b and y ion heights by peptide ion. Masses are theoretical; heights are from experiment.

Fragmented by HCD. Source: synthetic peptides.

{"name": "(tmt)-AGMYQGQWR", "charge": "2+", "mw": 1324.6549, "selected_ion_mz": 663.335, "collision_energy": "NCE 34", "msms": [[175.119, 93.0, "y1"], [301.207, 25.0, "b1"], [358.229, 39.0, "b2"], [361.198, 9.0, "y2"], [489.269, 100.0, "b3"], [546.278, 11.0, "y4"], [652.333, 41.0, "b4"], [674.337, 5.0, "y5"], [780.391, 26.0, "b5"], [837.413, 30.0, "b6"], [965.471, 17.0, "b7"], [1025.462, 19.0, "y8"]]}

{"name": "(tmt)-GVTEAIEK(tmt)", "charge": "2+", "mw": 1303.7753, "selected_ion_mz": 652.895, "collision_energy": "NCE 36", "msms": [[287.192, 30.1, "b1"], [376.276, 100.0, "y1"], [386.260, 43.4, "b2"], [487.308, 26.5, "b3"], [505.318, 28.9, "y2"], [616.350, 48.2, "b4"], [618.402, 13.3, "y3"], [687.387, 42.2, "b5"], [689.440, 43.4, "y4"], [800.472, 42.2, "b6"], [818.482, 12.0, "y5"], [919.530, 44.6, "y6"], [929.514, 42.2, "b7"]]}

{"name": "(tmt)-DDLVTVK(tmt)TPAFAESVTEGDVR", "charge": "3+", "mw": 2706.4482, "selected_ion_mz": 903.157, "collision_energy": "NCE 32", "msms": [[175.119, 18.0, "y1"], [274.187, 100.0, "y2"], [345.197, 10.0, "b1"], [389.214, 1.0, "y3"], [446.236, 9.0, "y4"], [460.224, 36.0, "b2"], [573.308, 17.0, "b3"], [575.278, 2.0, "y5"], [615.379, 28.0, "b7²⁺"], [665.903, 25.0, "b8²⁺"], [672.377, 18.0, "b4"], [676.326, 4.0, "y6"], [714.429, 2.0, "b9²⁺"], [749.948, 13.0, "b10²⁺"], [773.424, 11.0, "b5"], [775.394, 2.0, "y7"], [823.482, 11.0, "b11²⁺"], [859.000, 8.0, "b12²⁺"], [862.427, 9.0, "y8"], [872.493, 8.0, "b6"], [918.489, 5.0, "y15²⁺"], [923.522, 12.0, "b13²⁺"], [967.038, 9.0, "b14²⁺"], [968.023, 4.0, "y16²⁺"], [991.469, 5.0, "y9"], [1016.572, 4.0, "b15²⁺"], [1018.547, 6.0, "y17²⁺"], [1062.506, 7.0, "y10"], [1067.096, 2.0, "b16²⁺"], [1068.081, 4.0, "y18²⁺"], [1124.623, 6.0, "y19²⁺"], [1131.617, 3.0, "b17²⁺"], [1182.136, 3.0, "y20²⁺"], [1209.575, 7.0, "y11"], [1217.641, 16.0, "b19²⁺"], [1229.751, 3.0, "b7"], [1267.176, 3.0, "b20²⁺"], [1280.612, 3.0, "y12"], [1330.798, 2.0, "b8"], [1377.664, 25.0, "y13"], [1478.712, 7.0, "y14"], [1835.970, 1.0, "y15"]]}

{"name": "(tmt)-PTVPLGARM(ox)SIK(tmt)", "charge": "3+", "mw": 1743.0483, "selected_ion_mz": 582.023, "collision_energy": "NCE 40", "msms": [[327.223, 2.0, "b1"], [376.276, 49.0, "y1"], [428.271, 41.0, "b2"], [489.360, 39.0, "y2"], [511.321, 14.0, "b8²⁺"], [527.339, 100.0, "b3"], [576.392, 36.0, "y3"], [609.366, 4.0, "y9²⁺"], [624.392, 3.0, "b4"], [723.427, 4.0, "y4"], [737.476, 15.0, "b5"], [794.497, 25.0, "b6"], [865.534, 13.0, "b7"], [1120.671, 2.0, "y8"], [1217.724, 2.0, "y9"]]}

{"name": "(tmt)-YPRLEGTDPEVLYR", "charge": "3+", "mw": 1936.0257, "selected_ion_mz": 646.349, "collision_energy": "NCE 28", "msms": [[175.119, 9.0, "y1"], [323.697, 4.0, "b3²⁺"], [388.719, 2.0, "y6²⁺"], [393.234, 3.0, "b1"], [444.761, 8.0, "b5²⁺"], [451.266, 2.0, "y3"], [550.335, 6.0, "y4"], [581.309, 100.0, "b8²⁺"], [694.356, 8.0, "b10²⁺"], [743.891, 6.0, "b11²⁺"], [772.907, 2.0, "y13²⁺"], [776.430, 44.0, "y6"], [800.433, 4.0, "b12²⁺"], [881.964, 2.0, "b13²⁺"], [891.457, 8.0, "y7"], [1049.526, 2.0, "y9"]]}

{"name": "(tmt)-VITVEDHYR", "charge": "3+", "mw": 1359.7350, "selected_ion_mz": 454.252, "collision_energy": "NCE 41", "msms": [[175.119, 51.0, "y1"], [238.124, 16.0, "y3²⁺"], [295.638, 3.0, "y4²⁺"], [329.239, 100.0, "b1"], [338.182, 31.0, "y2"], [442.323, 81.0, "b2"], [475.241, 58.0, "y3"], [543.370, 53.0, "b3"], [590.268, 15.0, "y4"], [642.439, 4.0, "b4"], [719.311, 19.0, "y5"], [771.481, 1.0, "b5"], [818.379, 5.0, "y6"], [886.508, 3.0, "b6"], [919.427, 2.0, "y7"]]}

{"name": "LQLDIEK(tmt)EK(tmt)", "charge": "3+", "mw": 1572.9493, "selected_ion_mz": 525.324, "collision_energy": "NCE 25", "msms": [[242.150, 30.0, "b2"], [355.234, 3.3, "b3"], [376.276, 8.3, "y1"], [431.792, 6.7, "y3²⁺"], [470.261, 3.3, "b4"], [496.313, 18.3, "y4²⁺"], [505.318, 5.0, "y2"], [552.855, 15.0, "y5²⁺"], [610.369, 36.7, "y6²⁺"], [666.911, 100.0, "y7²⁺"], [730.940, 3.3, "y8²⁺"]]}